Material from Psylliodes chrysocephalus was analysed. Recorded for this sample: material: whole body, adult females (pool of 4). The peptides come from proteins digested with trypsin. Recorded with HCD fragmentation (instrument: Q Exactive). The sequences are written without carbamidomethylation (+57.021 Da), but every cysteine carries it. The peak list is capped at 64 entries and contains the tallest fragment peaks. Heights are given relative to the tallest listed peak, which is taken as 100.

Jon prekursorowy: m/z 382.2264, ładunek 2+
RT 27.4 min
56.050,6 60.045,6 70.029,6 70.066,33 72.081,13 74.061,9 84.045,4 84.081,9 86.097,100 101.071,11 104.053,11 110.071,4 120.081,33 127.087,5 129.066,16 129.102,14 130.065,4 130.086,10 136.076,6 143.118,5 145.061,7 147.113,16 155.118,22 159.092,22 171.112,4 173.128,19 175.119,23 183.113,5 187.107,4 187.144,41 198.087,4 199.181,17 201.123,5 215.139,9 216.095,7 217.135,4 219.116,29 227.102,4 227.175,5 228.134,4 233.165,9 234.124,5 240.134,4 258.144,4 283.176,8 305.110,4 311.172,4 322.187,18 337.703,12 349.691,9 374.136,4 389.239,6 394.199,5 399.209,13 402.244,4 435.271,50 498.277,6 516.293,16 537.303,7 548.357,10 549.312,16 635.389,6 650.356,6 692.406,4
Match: AGSIIFR
Estimated confidence: near certain
Modifications: none
Chemical formula: C35H58N10O9
Precursor mass error: -0.8 ppm
Matched intensity: 40%
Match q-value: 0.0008
Neutral mass: 762.438 Da
Annotated peaks: 175.119 y1, 322.187 y2, 435.271 y3, 548.357 y4, 635.389 y5, 692.406 y6, 129.066 b2, 216.095 b3, 337.703 y6-H2O^2, 198.087 b3-H2O, 311.172 b4-H2O, 101.071 a2, 240.134 GSI-H2O internal, 258.144 GSI internal, 60.045 imm. S, 86.097 imm. L/I, 120.081 imm. F